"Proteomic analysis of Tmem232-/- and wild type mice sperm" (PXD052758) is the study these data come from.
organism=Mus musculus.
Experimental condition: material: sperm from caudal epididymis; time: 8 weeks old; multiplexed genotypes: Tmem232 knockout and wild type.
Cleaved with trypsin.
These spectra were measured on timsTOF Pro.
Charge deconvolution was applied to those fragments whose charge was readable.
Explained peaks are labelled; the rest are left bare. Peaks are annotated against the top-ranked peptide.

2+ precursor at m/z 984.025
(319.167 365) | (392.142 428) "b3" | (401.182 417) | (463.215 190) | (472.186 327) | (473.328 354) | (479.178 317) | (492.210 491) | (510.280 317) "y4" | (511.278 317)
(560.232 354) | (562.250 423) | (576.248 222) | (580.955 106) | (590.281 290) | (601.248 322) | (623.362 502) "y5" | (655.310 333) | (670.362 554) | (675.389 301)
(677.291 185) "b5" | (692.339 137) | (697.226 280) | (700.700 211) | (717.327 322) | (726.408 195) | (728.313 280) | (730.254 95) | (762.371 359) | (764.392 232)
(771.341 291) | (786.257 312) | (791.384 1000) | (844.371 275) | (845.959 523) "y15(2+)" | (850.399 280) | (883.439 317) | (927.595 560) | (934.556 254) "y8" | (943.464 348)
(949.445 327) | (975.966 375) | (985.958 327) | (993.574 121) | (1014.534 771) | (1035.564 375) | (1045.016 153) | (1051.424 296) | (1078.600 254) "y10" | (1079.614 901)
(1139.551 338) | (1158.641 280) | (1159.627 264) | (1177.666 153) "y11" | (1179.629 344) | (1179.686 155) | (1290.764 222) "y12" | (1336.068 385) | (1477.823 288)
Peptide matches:
  FEDVWIVSGPLTLPHTR (prob. 0.90)
PTMs: none
Calculated mass: 1966.0312 Da
Backbone bonds with an ion: 8 of 16
Protein match: Nuclease EXOG, mitochondrial (Exog, Q8C163)
Location: 189-205
Organism: Mus musculus
Precursor neutral mass: 1966.035 Da